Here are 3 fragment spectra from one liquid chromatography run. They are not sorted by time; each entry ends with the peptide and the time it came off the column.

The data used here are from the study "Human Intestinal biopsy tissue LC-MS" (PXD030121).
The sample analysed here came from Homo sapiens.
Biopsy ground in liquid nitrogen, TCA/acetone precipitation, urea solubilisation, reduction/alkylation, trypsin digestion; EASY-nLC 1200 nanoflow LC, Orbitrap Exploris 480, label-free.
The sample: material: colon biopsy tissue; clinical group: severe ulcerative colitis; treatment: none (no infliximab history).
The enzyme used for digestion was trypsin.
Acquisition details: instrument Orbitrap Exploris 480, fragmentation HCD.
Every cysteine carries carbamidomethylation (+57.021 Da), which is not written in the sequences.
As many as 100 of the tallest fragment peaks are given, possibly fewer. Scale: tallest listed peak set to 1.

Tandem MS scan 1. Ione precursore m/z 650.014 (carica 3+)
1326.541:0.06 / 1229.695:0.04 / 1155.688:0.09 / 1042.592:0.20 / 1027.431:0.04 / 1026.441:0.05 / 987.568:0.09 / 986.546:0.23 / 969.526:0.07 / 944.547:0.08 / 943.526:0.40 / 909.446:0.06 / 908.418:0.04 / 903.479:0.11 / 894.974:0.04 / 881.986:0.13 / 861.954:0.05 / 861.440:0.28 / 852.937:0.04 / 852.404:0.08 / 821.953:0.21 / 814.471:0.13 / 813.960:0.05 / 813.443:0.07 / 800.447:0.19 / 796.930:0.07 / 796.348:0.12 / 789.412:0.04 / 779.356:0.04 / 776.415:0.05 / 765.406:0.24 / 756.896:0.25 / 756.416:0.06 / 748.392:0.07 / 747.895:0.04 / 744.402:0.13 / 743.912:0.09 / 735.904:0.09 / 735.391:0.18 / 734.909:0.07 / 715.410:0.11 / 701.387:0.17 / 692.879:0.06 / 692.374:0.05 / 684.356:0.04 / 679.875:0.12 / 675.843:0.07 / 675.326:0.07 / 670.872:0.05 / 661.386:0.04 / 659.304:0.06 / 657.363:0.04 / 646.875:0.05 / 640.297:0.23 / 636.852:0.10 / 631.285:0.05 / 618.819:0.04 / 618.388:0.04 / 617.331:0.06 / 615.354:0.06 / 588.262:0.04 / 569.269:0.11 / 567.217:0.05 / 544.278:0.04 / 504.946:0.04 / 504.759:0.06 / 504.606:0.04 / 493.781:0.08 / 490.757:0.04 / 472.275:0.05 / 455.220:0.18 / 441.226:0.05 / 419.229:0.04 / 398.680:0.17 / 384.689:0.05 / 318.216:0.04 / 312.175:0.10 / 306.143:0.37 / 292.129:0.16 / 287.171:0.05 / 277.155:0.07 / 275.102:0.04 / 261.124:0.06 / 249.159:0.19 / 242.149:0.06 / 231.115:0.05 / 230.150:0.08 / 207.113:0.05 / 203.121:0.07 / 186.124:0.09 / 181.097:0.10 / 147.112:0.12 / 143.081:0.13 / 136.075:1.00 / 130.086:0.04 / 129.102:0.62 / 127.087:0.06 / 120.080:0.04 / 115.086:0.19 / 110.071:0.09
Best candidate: AAYLQETGKPLDETLK(carb)K
Confidence: strong, 85%
Peaks accounted for: 115.086 a2, 129.102 y1-H2O, 130.086 y1-NH3, 136.075 imm. Y, 143.081 b2, 147.112 y1, 287.171 TGK internal, 306.143 b3, 318.216 y2, 419.229 b4, 493.781 y8(2+), 636.852 y11(2+), 659.304 b6-NH3, 661.386 y5, 692.374 y12-H2O(2+), 692.879 y12-NH3(2+), 701.387 y12(2+), 756.416 y13-H2O(2+), 756.896 y13-NH3(2+), 765.406 y13(2+), 776.415 y6, 813.443 y14-NH3(2+), 821.953 y14(2+), 894.974 y15-NH3(2+), 903.479 y15(2+), 969.526 y8-NH3, 986.546 y8
Elution time: 37.0 minutes

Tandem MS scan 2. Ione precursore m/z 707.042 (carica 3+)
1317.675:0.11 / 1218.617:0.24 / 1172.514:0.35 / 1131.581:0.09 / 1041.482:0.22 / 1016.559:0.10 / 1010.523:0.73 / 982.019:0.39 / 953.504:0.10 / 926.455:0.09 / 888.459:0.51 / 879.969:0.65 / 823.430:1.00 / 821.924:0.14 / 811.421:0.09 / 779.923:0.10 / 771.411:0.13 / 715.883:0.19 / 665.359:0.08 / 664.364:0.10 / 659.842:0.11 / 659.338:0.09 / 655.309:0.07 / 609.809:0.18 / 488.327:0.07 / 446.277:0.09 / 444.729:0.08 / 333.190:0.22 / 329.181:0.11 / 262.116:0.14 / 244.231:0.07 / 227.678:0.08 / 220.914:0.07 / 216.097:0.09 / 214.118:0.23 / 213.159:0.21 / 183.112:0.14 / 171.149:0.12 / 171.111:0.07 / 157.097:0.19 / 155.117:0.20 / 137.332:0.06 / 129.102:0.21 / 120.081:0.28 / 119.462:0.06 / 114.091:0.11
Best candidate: VGGFLSQLVSDKPLTECIR
Confidence: very strong, 99%
Peaks accounted for: 120.081 imm. F, 129.102 a2, 157.097 b2, 213.159 LV internal, 214.118 b3, 216.097 SQ internal, 262.116 GGF internal, 329.181 LSQ internal, 444.729 y7(2+), 609.809 y10(2+), 659.338 y11(2+), 659.842 y11(2+) isotope, 715.883 y12(2+), 771.411 y13-NH3(2+), 779.923 y13(2+), 823.430 y14(2+), 879.969 y15(2+), 888.459 y7, 953.504 y16(2+), 982.019 y17(2+), 1010.523 y18(2+), 1016.559 y8, 1131.581 y9, 1218.617 y10, 1317.675 y11
Elution time: 75.1 minutes

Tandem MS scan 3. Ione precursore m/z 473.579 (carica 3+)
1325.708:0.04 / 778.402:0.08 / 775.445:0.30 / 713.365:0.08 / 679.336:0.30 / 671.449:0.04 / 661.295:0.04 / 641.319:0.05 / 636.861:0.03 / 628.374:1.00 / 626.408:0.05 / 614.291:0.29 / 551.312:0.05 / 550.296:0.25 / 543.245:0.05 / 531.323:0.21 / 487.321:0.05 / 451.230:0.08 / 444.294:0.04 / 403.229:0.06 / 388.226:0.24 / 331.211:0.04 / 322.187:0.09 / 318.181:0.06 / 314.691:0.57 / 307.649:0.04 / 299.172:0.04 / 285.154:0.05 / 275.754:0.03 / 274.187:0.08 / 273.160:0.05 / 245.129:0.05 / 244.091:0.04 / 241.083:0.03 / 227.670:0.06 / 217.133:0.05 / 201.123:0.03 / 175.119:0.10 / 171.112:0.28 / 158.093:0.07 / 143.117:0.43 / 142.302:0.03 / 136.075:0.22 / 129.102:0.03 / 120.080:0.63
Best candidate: GLQAGDVVEFEVR
Confidence: very strong, 99%
Peaks accounted for: 120.080 imm. F, 143.117 a2, 158.093 y1-NH3, 171.112 b2, 175.119 y1, 244.091 AGD internal, 274.187 y2, 299.172 b3, 403.229 y3, 550.296 y4, 641.319 b7, 679.336 y5, 778.402 y6
Elution time: 56.6 minutes